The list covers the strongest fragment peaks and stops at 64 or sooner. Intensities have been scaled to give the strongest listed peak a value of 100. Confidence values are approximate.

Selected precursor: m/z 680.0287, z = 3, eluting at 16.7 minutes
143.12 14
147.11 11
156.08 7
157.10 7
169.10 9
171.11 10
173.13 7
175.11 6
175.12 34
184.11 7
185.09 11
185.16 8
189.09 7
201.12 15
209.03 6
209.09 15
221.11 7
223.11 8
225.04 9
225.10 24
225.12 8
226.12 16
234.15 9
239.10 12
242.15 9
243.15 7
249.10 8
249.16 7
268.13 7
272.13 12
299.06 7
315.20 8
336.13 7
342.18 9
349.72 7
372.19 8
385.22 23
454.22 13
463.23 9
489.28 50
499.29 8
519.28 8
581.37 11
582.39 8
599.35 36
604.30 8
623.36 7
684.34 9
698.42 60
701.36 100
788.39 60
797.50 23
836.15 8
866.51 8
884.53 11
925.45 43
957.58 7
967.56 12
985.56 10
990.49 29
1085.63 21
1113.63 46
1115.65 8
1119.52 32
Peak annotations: y1 = 175.12 | y4 = 489.28 | y5 = 604.30 | y6 = 701.36 | y7 = 788.39 | y8 = 925.45 | y8++ = 463.23 | b3 = 385.22 | b5 = 599.35 | b6 = 698.42 | b6++ = 349.72 | b7 = 797.50 | b8 = 884.53 | b9 = 985.56 | b10 = 1113.63 | y2-NH3 = 272.13 | y6-NH3 = 684.34 | y6-H2O++ = 342.18 | y8-H2O++ = 454.22 | b3-H2O++ = 184.11 | b8-H2O = 866.51 | b9-H2O = 967.56 | a9 = 957.58 | a10 = 1085.63 | internal-SP-CO = 157.10 | internal-VT-CO = 173.13 | internal-SP = 185.09 | internal-ST = 189.09 | internal-VT = 201.12 | internal-HS = 225.10
Leading candidate: RIDTIVVSTQHSPDVTNR (near certain, 99%)
PTMs: none
Chemical formula: C85H144N28O30
Theoretical neutral mass: 2037.0603 Da
Mass error: +1.9 ppm
Cleavages seen: 12 of 17
Protein match: S-adenosylmethionine synthase (metK, A0A0K2G880)
Protein positions: 176-193
Protein's organism: Nitrospira moscoviensis

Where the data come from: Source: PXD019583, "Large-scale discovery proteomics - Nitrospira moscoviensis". Organism of origin: Nitrospira moscoviensis. Sample conditions: strain: M-1; genome: NZ_CP011801.1; material: cells; medium: NOB mineral salts medium with nitrite; setting: membrane bioreactor, steady state; extract: membrane protein fraction (DDM solubilised). Enzymatic digestion was performed using trypsin. Instrument used: Q Exactive.